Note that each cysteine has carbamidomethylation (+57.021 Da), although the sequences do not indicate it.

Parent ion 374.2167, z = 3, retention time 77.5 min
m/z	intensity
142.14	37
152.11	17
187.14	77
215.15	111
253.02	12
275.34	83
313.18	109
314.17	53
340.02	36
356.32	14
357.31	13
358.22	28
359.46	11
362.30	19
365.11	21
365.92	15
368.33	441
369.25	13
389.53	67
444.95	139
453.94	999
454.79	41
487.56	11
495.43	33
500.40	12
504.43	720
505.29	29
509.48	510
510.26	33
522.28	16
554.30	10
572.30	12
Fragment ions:
y4++: 275.34
y6++ +LD: 389.53
y7++ +E: 453.94
y8++ +T: 504.43
b2 +LT: 215.15
y7-H2O++: 444.95
y8-H2O++: 495.43
a2: 187.14
precursor-H2O+++: 368.33
Peptide call: LTELDVFKR
Estimated confidence: 0.99
Modifications: none
Chemical formula: C51H85N13O15
Explained intensity: 71%
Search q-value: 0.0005

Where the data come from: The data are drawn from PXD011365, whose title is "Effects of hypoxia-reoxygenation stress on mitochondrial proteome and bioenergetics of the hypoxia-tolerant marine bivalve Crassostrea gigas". organism=Magallana gigas. Proteins were proteolysed with trypsin. Fragmentation used: CID. Fragment tolerance: 0.5 m/z.